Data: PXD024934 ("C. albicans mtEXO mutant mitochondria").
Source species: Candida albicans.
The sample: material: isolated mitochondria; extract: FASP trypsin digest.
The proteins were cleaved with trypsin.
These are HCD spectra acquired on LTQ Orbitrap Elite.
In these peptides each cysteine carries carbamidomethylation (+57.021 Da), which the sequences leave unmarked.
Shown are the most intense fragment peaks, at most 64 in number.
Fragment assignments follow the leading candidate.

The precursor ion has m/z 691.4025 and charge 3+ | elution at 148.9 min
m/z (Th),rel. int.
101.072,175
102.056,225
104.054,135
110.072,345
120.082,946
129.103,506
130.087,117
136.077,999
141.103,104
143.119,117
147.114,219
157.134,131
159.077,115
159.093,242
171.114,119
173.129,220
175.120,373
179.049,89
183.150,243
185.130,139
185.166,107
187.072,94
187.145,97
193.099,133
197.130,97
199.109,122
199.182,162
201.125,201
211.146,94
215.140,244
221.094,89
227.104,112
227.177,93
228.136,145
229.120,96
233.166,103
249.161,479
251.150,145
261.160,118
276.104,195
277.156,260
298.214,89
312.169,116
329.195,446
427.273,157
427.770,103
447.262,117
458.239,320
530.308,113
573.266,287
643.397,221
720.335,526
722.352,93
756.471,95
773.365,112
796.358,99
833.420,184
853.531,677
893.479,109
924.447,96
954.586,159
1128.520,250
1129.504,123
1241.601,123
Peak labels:
m/z 136.077: immonium Y
m/z 853.531: y7
m/z 249.161: a2
m/z 175.120: y1
m/z 277.156: b2
m/z 102.056: immonium E
m/z 643.397: y5
m/z 101.072: immonium Q
m/z 954.586: y8
m/z 427.273: y7^2+
m/z 447.262: b4
m/z 530.308: y4
m/z 756.471: y6
Candidates, best first:
  YIVALGESTAITPILQNLR, probability 0.90
Mods: none; Theoretical neutral mass: 2071.1677 Da; Precursor error: +8.6 ppm; Bond coverage: 8 of 18; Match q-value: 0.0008; Protein match: Ubiquinone biosynthesis protein COQ4, mitochondrial (COQ4, Q5AI44); Species: Candida albicans; Observed mass: 2071.186 Da; Residues whose order the peaks leave open: Y1-I2, V3-A4, L5-I11, Q16-L18